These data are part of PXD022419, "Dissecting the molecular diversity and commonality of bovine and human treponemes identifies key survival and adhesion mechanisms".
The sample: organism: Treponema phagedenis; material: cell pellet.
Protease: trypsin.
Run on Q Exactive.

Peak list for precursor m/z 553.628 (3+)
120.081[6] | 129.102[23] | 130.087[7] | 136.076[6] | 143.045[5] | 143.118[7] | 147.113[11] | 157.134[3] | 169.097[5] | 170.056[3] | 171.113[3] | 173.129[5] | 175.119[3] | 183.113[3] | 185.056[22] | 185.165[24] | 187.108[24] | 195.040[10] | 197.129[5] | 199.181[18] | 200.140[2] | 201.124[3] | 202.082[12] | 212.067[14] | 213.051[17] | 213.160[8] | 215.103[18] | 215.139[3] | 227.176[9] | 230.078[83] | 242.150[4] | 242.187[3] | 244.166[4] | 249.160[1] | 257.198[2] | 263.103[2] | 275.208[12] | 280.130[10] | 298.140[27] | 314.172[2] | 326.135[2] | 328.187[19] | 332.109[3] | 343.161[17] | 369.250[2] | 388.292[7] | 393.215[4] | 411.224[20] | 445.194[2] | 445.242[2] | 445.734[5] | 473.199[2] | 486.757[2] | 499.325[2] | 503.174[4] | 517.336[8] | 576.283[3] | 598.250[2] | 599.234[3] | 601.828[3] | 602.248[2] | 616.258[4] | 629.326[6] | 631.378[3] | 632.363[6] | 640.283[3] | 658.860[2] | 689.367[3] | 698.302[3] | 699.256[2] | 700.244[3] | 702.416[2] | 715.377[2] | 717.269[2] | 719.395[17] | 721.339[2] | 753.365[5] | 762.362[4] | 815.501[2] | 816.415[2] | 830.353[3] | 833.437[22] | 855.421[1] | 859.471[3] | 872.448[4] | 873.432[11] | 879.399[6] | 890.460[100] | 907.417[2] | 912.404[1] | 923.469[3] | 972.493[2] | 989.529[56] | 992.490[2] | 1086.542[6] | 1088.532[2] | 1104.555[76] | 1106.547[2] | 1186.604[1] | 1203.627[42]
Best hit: DNIIVDVGNSDEIKK (secure, 99%)
Monoisotopic mass: 1657.8523 Da
Matched intensity: 73%
Bonds covered: 13 of 14
Precursor neutral mass: 1657.862 Da
Residues whose order the peaks leave open: D1-N2
Assigned peaks:
129.102 → y1-H2O
130.087 → y1-NH3
147.113 → y1
185.165 → int. IV-CO
187.108 → int. VD-CO
199.181 → int. II-CO
202.082 → a2
212.067 → b2-H2O
213.051 → b2-NH3
213.160 → int. IV
215.103 → int. VD
227.176 → int. II
230.078 → b2
242.187 → int. IK
257.198 → y2-H2O
275.208 → y2
314.172 → int. VDV
326.135 → b3-NH3
328.187 → int. IVD
332.109 → int. SDE
343.161 → b3
388.292 → y3
445.194 → int. SDEI
445.734 → y8^2+
486.757 → y9-NH3^2+
499.325 → y4-H2O
517.336 → y4
632.363 → y5
658.860 → y12^2+
719.395 → y6
816.415 → y7-NH3
833.437 → y7
872.448 → y8-H2O
873.432 → y8-NH3
890.460 → y8
972.493 → y9-NH3
989.529 → y9
1086.542 → y10-H2O
1104.555 → y10
1186.604 → y11-NH3
1203.627 → y11